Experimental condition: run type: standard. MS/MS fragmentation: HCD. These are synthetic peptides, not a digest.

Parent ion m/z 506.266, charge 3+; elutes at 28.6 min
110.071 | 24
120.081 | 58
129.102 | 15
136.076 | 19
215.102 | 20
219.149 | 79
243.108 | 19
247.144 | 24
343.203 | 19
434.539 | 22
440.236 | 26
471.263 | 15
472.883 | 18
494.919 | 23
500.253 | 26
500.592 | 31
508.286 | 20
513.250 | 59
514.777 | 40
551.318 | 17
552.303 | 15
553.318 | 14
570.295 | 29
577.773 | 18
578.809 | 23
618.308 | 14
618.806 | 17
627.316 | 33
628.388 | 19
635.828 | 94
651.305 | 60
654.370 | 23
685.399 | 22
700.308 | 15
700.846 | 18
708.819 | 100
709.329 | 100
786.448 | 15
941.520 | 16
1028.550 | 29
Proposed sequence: VFNQSSSLTLHQR - confident
Theoretical neutral mass: 1515.7794 Da; Matched intensity: 48%; Observed mass: 1515.776 Da
Peak annotations: {"110.071": "imm. H", "120.081": "imm. F", "219.149": "a2+", "243.108": "internal NQ", "247.144": "b2+", "440.236": "y3+", "471.263": "y8++", "500.592": "prec-NH3+++", "514.777": "y9++", "553.318": "y4+", "570.295": "y10-NH3++", "578.809": "y10++", "627.316": "y11-NH3++", "635.828": "y11++", "654.370": "y5+", "700.846": "y12-NH3++", "941.520": "y8+", "1028.550": "y9+"}